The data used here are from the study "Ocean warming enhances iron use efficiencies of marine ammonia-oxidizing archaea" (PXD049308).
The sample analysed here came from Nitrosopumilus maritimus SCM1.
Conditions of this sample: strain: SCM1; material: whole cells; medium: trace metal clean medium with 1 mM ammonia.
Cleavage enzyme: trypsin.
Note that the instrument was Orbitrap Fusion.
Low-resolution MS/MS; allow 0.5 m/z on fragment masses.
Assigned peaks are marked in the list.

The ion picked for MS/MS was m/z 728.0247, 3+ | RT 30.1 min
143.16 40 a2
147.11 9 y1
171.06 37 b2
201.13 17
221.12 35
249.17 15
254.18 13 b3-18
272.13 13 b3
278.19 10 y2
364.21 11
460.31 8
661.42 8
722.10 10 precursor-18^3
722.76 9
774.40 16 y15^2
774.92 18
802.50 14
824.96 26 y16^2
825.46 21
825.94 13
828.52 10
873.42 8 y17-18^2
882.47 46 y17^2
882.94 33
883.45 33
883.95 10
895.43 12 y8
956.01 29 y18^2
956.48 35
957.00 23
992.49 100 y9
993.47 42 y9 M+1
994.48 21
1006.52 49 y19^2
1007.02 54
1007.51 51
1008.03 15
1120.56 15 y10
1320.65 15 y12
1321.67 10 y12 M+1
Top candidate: AVTFDTGGISLKPGANMDEMK
Confidence: confident
Also possible: none
Molecular formula: C93H152N24O32S2
Monoisotopic mass: 2181.0446 Da
Mass error: +3.5 ppm
Explained intensity: 52%
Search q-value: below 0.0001
Neutral mass: 2181.052 Da
Stretches of unproven order: A1-V2, G7-I9, S10-L11, G14-E19